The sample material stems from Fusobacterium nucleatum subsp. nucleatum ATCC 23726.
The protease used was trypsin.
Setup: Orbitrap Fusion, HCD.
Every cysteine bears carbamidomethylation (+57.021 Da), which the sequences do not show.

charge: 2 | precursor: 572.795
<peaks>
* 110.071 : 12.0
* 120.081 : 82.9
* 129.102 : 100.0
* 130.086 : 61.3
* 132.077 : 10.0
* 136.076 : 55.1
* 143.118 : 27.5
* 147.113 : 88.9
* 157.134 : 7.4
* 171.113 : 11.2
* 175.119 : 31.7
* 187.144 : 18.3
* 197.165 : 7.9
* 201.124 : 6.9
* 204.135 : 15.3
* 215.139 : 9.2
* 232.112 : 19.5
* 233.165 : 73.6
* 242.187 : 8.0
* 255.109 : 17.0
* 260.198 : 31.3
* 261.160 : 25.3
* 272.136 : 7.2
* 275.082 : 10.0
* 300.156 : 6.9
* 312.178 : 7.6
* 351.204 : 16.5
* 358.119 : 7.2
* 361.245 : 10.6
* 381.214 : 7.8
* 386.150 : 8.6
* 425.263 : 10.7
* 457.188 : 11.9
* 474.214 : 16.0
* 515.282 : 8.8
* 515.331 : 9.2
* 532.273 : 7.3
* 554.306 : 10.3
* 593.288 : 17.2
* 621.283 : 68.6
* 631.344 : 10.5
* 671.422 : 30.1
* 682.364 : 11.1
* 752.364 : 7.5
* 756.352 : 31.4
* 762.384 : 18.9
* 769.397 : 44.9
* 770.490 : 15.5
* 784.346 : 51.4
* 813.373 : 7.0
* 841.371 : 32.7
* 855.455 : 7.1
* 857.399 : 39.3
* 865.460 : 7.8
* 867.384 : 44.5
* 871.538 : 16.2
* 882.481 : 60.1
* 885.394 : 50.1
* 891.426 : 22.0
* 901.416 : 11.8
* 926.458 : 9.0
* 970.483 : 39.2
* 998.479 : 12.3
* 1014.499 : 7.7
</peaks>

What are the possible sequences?
DRMAFYTLK
Posterior probability: 99%

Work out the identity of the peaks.
120.08: imm. F
129.10: y(1)-H2O
130.09: y(1)-NH3
136.08: imm. Y
147.11: y(1)
187.14: internal TL-CO
215.14: internal TL
242.19: y(2)-H2O
255.11: b(2)-NH3
260.20: y(2)
272.14: b(2)
361.25: y(3)
386.15: b(3)-NH3
457.19: b(4)-NH3
474.21: b(4)
515.28: y(8)(2+)
593.29: a(5)
621.28: b(5)
756.35: a(6)
784.35: b(6)
857.40: a(7)
867.38: b(7)-H2O
885.39: b(7)
970.48: a(8)
998.48: b(8)